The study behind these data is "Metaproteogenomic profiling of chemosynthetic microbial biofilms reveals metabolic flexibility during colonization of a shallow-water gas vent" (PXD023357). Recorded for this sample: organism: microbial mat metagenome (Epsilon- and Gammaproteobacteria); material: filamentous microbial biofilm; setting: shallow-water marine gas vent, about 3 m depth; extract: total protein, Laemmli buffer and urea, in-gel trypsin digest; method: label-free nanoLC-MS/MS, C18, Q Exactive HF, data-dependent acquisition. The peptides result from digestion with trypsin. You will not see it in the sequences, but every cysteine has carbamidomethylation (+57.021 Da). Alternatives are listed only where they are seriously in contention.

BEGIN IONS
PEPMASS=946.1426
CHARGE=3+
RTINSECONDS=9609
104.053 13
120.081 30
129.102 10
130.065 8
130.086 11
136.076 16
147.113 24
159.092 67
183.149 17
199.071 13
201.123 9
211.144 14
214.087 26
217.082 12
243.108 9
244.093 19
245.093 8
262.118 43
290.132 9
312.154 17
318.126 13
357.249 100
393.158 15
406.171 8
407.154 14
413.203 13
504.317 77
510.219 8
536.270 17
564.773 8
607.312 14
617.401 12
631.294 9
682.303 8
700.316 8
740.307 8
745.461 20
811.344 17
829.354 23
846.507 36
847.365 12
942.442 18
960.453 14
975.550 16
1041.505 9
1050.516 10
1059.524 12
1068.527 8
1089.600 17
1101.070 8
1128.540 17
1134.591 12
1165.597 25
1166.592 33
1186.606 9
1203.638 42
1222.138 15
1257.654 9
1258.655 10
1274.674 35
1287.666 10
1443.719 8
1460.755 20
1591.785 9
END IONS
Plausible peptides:
#1 ESITDETALVSVMWANNETGAIFPIK: 99%
Mods: none | Molecular formula: C126H198N30O42S | Theoretical neutral mass: 2835.4001 Da | Share of listed intensity explained: 69% | Cleavages seen: 16 of 25 | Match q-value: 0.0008 | Measured neutral mass: 2835.406 Da | Residues whose order the peaks leave open: E1-S2, I3-A8, S11-V12, G20-A21, P24-I25
Marked peaks: 104.05 -> imm M | 120.08 -> imm F | 129.10 -> y1-H2O | 130.09 -> y1-NH3 | 147.11 -> y1 | 159.09 -> imm W | 183.15 -> int(PI-CO) | 199.07 -> b2-H2O | 201.12 -> int(SI) | 211.14 -> int(PI) | 217.08 -> b2 | 244.09 -> int(NE) | 290.13 -> int(MW-CO) | 312.15 -> b3-H2O | 318.13 -> int(MW) | 357.25 -> y3 | 413.20 -> b4-H2O | 504.32 -> y4 | 617.40 -> y5 | 745.46 -> y7 | 829.35 -> b8-H2O | 846.51 -> y8 | 847.37 -> b8 | 942.44 -> b9-H2O | 960.45 -> b9 | 975.55 -> y9 | 1041.51 -> b10-H2O | 1059.52 -> b10 | 1089.60 -> y10 | 1128.54 -> b11-H2O | 1186.61 -> y11-NH3 | 1203.64 -> y11 | 1257.65 -> y12-NH3 | 1258.66 -> y12-NH3 M+1 | 1274.67 -> y12 | 1443.72 -> y13-NH3 | 1460.76 -> y13 | 1591.79 -> y14